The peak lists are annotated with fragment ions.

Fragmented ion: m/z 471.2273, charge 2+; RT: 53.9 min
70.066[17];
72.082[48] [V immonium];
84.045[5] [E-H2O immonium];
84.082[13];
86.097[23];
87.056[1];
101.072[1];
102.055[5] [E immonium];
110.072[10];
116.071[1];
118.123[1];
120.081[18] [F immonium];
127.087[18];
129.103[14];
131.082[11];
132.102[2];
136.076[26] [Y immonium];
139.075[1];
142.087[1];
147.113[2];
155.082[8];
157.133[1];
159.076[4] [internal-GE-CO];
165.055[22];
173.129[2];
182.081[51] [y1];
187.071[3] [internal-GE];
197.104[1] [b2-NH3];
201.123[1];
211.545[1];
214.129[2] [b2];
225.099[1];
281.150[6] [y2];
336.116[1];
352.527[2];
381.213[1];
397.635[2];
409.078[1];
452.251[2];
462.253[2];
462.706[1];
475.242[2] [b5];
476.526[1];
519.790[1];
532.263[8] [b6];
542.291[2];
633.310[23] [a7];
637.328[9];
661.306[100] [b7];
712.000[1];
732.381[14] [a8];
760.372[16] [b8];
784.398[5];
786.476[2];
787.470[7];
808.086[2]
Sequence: GRGGFGEVY (99%)
Mods: none | Error: -0.2 ppm | Bond coverage: 5 of 8 | Residues the ladder does not order: G1-R2, G3-F5

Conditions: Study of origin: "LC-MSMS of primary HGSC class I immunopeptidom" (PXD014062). The material is from Homo sapiens. Experimental condition: material: ovarian tumor tissue; clinical group: high-grade serous ovarian carcinoma; extract: MHC class I immunoprecipitated peptides (W6/32). Keep in mind that nobody digested this sample with a protease before measuring it. Which instrument? Q Exactive HF.